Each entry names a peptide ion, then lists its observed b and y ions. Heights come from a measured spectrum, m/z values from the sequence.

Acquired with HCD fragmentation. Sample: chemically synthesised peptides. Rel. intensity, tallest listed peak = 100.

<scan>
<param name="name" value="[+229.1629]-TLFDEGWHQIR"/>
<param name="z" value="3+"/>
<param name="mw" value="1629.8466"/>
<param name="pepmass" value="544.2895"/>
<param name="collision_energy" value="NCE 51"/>
<moz>175.119 277.164 288.203 331.218 416.262 444.302 553.320 591.370 706.397 739.400 796.421 835.440 892.461 925.464</moz>
<RelativeIntensity>57 12 23 100 35 69 33 18 50 2 5 6 4 1</RelativeIntensity>
<ann>"y(1)" "y(4)^2" "y(2)" "b(1)" "y(3)" "b(2)" "y(4)" "b(3)" "b(4)" "y(5)" "y(6)" "b(5)" "b(6)" "y(7)"</ann>
</scan>

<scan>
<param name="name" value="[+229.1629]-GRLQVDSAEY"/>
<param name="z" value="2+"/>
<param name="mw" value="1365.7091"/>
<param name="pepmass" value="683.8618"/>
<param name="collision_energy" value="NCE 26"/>
<moz>182.081 287.192 311.124 392.256 443.293 449.769 493.285 528.804 556.377 593.325 783.504 898.531 985.563 1056.600 1185.642</moz>
<RelativeIntensity>16 2 6 4 4 100 10 14 4 45 4 8 4 6 4</RelativeIntensity>
<ann>"y(1)" "b(1)" "y(2)" "b(5)^2" "b(2)" "b(6)^2" "b(7)^2" "b(8)^2" "b(3)" "b(9)^2" "b(5)" "b(6)" "b(7)" "b(8)" "b(9)"</ann>
</scan>

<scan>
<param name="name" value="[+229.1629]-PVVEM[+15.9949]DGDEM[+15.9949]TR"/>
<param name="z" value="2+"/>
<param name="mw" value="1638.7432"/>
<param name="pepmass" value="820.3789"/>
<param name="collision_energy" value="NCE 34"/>
<moz>175.119 276.167 327.223 423.202 426.291 525.360 552.245 654.402 667.272 724.293 801.438 839.320 916.465 973.486 986.355 1088.513 1115.398 1214.466 1217.556 1313.535 1364.591</moz>
<RelativeIntensity>48 19 5 19 100 75 78 60 2 84 8 8 33 2 4 22 5 3 7 2 2</RelativeIntensity>
<ann>"y(1)" "y(2)" "b(1)" "y(3)" "b(2)" "b(3)" "y(4)" "b(4)" "y(5)" "y(6)" "b(5)" "y(7)" "b(6)" "b(7)" "y(8)" "b(8)" "y(9)" "y(10)" "b(9)" "y(11)" "b(10)"</ann>
</scan>

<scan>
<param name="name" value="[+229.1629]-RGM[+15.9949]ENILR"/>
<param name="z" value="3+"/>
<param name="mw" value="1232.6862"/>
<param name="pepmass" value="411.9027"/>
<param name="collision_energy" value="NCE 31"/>
<moz>175.119 193.639 222.150 288.203 360.189 401.287 417.210 473.753 515.330 530.295 644.373 833.414 946.498</moz>
<RelativeIntensity>100 11 6 40 6 31 49 37 43 14 20 6 3</RelativeIntensity>
<ann>"y(1)" "b(1)^2" "b(2)^2" "y(2)" "b(4)^2" "y(3)" "b(5)^2" "b(6)^2" "y(4)" "b(7)^2" "y(5)" "b(5)" "b(6)"</ann>
</scan>

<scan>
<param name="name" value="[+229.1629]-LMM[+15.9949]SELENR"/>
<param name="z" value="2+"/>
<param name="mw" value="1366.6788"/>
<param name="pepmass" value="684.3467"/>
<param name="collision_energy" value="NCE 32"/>
<moz>175.119 289.162 343.254 418.204 474.295 531.289 621.330 660.331 708.362 747.363 837.405 894.399 950.489 1025.439 1079.531 1193.574</moz>
<RelativeIntensity>40 100 50 4 25 33 9 11 5 19 27 5 11 11 23 8</RelativeIntensity>
<ann>"y(1)" "y(2)" "b(1)" "y(3)" "b(2)" "y(4)" "b(3)" "y(5)" "b(4)" "y(6)" "b(5)" "y(7)" "b(6)" "y(8)" "b(7)" "b(8)"</ann>
</scan>

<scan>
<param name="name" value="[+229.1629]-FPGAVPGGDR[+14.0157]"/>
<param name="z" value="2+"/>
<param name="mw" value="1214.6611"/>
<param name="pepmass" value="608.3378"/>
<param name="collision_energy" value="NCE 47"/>
<moz>189.135 304.162 361.183 377.239 418.204 474.291 515.257 531.313 602.350 614.326 685.363 701.418 742.384 839.437</moz>
<RelativeIntensity>100 9 3 48 4 2 31 17 24 3 4 5 6 20</RelativeIntensity>
<ann>"y(1)" "y(2)" "y(3)" "b(1)" "y(4)" "b(2)" "y(5)" "b(3)" "b(4)" "y(6)" "y(7)" "b(5)" "y(8)" "y(9)"</ann>
</scan>

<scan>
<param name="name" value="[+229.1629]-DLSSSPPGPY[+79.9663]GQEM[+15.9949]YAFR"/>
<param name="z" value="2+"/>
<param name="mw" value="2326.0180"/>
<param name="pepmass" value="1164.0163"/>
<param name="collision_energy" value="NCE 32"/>
<moz>175.119 322.187 345.197 393.224 458.281 545.313 556.288 632.345 703.323 719.377 756.305 804.831 816.430 832.366 913.483 970.504 1017.446 1310.587 1357.528 1367.608 1414.550 1511.603 1608.655 1624.709 1869.751</moz>
<RelativeIntensity>13 5 31 6 21 24 8 31 5 100 2 12 7 2 3 10 4 3 4 4 16 9 8 4 2</RelativeIntensity>
<ann>"y(1)" "y(2)" "b(1)" "y(3)" "b(2)" "b(3)" "y(4)" "b(4)" "y(5)" "b(5)" "y(12)^2" "y(13)^2" "b(6)" "y(6)" "b(7)" "b(8)" "y(8)" "b(10)" "y(10)" "b(11)" "y(11)" "y(12)" "y(13)" "b(13)" "y(16)"</ann>
</scan>

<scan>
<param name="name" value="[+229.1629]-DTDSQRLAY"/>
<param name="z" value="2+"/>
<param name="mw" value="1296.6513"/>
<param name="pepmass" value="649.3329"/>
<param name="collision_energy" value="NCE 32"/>
<moz>182.081 253.118 345.197 446.245 466.735 522.303 523.277 558.796 561.272 648.304 737.394 776.362 852.421 953.469</moz>
<RelativeIntensity>12 12 26 7 47 5 16 33 100 21 63 9 5 23</RelativeIntensity>
<ann>"y(1)" "y(2)" "b(1)" "b(2)" "b(6)^2" "y(4)" "b(7)^2" "b(8)^2" "b(3)" "b(4)" "y(6)" "b(5)" "y(7)" "y(8)"</ann>
</scan>

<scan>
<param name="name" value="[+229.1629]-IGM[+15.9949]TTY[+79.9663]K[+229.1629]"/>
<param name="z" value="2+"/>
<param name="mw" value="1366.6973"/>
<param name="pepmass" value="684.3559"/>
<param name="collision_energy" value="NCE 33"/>
<moz>343.254 376.276 400.276 547.311 619.305 648.359 720.353 749.406 821.401 968.436 992.436 1025.458</moz>
<RelativeIntensity>100 21 33 17 21 7 32 5 29 6 5 29</RelativeIntensity>
<ann>"b(1)" "y(1)" "b(2)" "b(3)" "y(2)" "b(4)" "y(3)" "b(5)" "y(4)" "y(5)" "b(6)" "y(6)"</ann>
</scan>

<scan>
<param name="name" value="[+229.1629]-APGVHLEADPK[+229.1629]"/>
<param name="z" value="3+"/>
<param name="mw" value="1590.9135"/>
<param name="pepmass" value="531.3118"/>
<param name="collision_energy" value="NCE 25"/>
<moz>237.168 301.207 346.208 376.276 402.750 451.263 455.282 467.271 473.328 502.790 519.793 554.350 560.303 588.355 646.364 659.393 691.409 788.435 901.519 1119.600</moz>
<RelativeIntensity>3 3 83 4 37 4 2 57 100 34 8 28 94 18 2 21 10 27 12 1</RelativeIntensity>
<ann>"y(2)^2" "b(1)" "b(5)^2" "y(1)" "b(6)^2" "y(6)^2" "b(3)" "b(7)^2" "y(2)" "b(8)^2" "y(7)^2" "b(4)" "b(9)^2" "y(3)" "y(10)^2" "y(4)" "b(5)" "y(5)" "y(6)" "b(9)"</ann>
</scan>

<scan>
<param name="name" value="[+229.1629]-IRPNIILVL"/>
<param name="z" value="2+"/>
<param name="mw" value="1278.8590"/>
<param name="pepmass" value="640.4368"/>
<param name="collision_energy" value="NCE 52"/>
<moz>132.102 231.170 343.254 344.254 355.729 412.271 457.338 468.813 499.355 596.408 710.451 823.535 936.619</moz>
<RelativeIntensity>9 17 44 4 100 15 27 11 17 4 45 21 5</RelativeIntensity>
<ann>"y(1)" "y(2)" "b(1)" "y(3)" "b(4)^2" "b(5)^2" "y(4)" "b(6)^2" "b(2)" "b(3)" "b(4)" "b(5)" "b(6)"</ann>
</scan>

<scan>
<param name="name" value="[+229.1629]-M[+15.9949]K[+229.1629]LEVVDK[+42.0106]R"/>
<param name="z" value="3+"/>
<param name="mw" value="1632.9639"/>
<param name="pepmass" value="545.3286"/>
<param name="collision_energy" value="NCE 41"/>
<moz>175.119 345.224 460.251 488.799 559.320 629.390 645.381 658.388 787.431 900.515</moz>
<RelativeIntensity>13 100 1 2 1 3 1 2 1 1</RelativeIntensity>
<ann>"y(1)" "y(2)" "y(3)" "b(4)^2" "y(4)" "y(8)^2" "b(7)^2" "y(5)" "y(6)" "y(7)"</ann>
</scan>

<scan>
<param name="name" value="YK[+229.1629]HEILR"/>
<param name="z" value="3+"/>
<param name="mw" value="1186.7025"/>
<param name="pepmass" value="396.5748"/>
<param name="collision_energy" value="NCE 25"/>
<moz>175.119 261.168 288.203 329.697 334.198 394.219 401.287 450.761 507.303 512.827 521.328 530.330 658.387 667.389</moz>
<RelativeIntensity>14 1 7 35 100 19 31 5 2 8 57 55 2 19</RelativeIntensity>
<ann>"y(1)" "b(2)^2" "y(2)" "b(3)^2" "y(5)^2" "b(4)^2" "y(3)" "b(5)^2" "b(6)^2" "y(6)^2" "b(2)" "y(4)" "b(3)" "y(5)"</ann>
</scan>